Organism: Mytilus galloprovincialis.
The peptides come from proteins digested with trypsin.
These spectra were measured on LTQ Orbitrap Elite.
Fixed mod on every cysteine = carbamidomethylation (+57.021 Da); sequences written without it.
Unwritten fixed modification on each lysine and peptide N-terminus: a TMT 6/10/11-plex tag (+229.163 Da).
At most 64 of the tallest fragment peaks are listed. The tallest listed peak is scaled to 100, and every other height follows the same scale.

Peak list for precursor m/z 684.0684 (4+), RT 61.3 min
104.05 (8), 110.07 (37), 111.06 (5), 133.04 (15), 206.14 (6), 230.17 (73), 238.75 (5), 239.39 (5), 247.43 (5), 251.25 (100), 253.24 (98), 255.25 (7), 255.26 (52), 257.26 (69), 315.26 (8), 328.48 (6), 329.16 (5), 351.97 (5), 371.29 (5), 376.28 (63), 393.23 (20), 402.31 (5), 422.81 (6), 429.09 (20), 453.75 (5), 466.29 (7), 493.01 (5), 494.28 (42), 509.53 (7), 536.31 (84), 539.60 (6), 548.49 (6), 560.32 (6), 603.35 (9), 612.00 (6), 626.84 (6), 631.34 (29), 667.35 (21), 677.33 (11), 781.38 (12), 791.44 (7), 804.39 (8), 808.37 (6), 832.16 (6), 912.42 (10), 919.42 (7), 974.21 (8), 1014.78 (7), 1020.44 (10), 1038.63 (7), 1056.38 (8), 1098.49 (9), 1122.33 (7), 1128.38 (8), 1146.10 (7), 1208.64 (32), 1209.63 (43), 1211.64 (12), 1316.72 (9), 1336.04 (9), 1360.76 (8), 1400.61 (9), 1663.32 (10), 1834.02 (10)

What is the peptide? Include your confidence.
1) YTHCNDKSDEDENMCK, probability 99%

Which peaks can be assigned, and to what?
104.05 (M immonium) | 110.07 (H immonium) | 133.04 (C(cam) immonium) | 230.17 (whole tag) | 376.28 (y_1+) | 393.23 (b_1+) | 466.29 (a_2+) | 494.28 (b_2+) | 536.31 (y_2+) | 560.32 (internal-DKS) | 603.35 (a_3+) | 631.34 (b_3+) | 667.35 (y_3+) | 781.38 (y_4+) | 912.42 (b_11++) | 1020.44 (b_6+)

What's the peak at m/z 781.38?
m/z 781.38: y_4+, the last 4 residues (NMCK), charge 1+.

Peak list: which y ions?
y1, y2, y3 and y4.

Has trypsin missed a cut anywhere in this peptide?
1, C-terminal to K7.